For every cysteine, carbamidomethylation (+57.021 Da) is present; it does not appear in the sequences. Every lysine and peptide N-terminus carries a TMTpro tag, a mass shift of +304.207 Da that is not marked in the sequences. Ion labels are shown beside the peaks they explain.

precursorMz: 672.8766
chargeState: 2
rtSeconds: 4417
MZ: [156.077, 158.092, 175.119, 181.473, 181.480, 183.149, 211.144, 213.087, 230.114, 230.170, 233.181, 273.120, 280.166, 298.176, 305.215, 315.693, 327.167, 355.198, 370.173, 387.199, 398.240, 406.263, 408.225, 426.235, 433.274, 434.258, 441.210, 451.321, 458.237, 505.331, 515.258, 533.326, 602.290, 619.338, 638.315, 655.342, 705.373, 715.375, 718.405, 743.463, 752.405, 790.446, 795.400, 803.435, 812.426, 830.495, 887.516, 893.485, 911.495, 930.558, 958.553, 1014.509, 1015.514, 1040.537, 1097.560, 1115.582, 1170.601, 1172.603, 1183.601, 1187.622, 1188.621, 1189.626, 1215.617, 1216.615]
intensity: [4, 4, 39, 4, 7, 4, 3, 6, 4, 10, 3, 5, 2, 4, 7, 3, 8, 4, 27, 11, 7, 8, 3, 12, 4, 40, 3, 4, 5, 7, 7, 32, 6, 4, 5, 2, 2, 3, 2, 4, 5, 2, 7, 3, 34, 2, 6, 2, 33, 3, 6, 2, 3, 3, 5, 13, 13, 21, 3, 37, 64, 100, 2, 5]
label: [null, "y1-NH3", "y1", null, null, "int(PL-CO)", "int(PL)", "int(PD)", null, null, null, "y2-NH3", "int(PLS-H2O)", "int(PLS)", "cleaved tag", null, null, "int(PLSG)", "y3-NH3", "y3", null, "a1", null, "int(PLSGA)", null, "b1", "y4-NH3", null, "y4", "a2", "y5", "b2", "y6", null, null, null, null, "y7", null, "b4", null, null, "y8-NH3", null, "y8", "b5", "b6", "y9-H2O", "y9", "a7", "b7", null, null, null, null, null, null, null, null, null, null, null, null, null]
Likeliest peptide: EVPLSGAPDR (confidence 99%)
Molecular formula: C52[13C]7H98N14[15N]2O19
Explained intensity: 48%
Bond coverage: 8 of 9

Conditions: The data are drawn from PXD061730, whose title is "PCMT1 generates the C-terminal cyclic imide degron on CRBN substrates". The study's record names Homo sapiens and Mus musculus. Experimental condition: run type: fraction series; material: hippocampus; tmt channels: wild type and Crbn knockout mice (4 each); fraction: 14. Cleaved with trypsin. Run on Orbitrap Eclipse, fragmented with HCD.